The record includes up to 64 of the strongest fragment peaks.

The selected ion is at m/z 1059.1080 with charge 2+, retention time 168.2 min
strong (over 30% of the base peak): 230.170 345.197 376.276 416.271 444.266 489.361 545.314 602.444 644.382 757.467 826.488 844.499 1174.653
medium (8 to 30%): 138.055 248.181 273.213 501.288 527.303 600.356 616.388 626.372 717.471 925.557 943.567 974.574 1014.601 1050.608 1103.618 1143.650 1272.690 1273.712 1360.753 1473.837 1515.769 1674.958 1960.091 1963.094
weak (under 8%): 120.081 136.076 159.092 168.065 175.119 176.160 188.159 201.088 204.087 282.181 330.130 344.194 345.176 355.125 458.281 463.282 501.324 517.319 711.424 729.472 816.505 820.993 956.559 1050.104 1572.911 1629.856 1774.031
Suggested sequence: [TMT6plex]-DVTVLSVAEEQDLLK[TMT6plex]
Probability correct: 99%
Molecular formula: C88[13C]8H163N19[15N]2O31
Theoretical neutral mass: 2116.2033 Da
Explained intensity: 86%
Bonds covered: 14 of 14
Protein match: Zinc finger protein 638 (ZNF638, Q14966)
Ion assignments: 376.276 = y1+ | 489.361 = y2+ | 602.444 = y3+ | 717.471 = y4+ | 974.574 = y6+ | 1103.618 = y7+ | 1174.653 = y8+ | 1273.712 = y9+ | 1360.753 = y10+ | 1473.837 = y11+ | 1572.911 = y12+ | 345.197 = b1+ | 444.266 = b2+ | 545.314 = b3+ | 644.382 = b4+ | 757.467 = b5+ | 844.499 = b6+ | 943.567 = b7+ | 1014.601 = b8+ | 1143.650 = b9+ | 1272.690 = b10+ | 1515.769 = b12+ | 956.559 = y6-H2O+ | 527.303 = b3-H2O+ | 626.372 = b4-H2O+ | 826.488 = b6-H2O+ | 925.557 = b7-H2O+ | 416.271 = a2+ | 517.319 = a3+ | 616.388 = a4+ | 729.472 = a5+ | 816.505 = a6+ | 1050.104 = p-H2O++ | 201.088 = int AE | 330.130 = int AEE | 230.170 = intact tag | 1050.608 = p-H2O++ isotope

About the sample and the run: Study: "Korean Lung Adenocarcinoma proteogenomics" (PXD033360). Material from Homo sapiens was analysed. Sample details: material: lung tissue; clinical group: never-smoker lung adenocarcinoma without EGFR or ALK alteration; extract: tryptic peptides, high-pH reversed-phase fraction, global proteome; fraction: 7. The sample was digested using trypsin. The mass spectrometer used was Q Exactive, with HCD as the fragmentation method.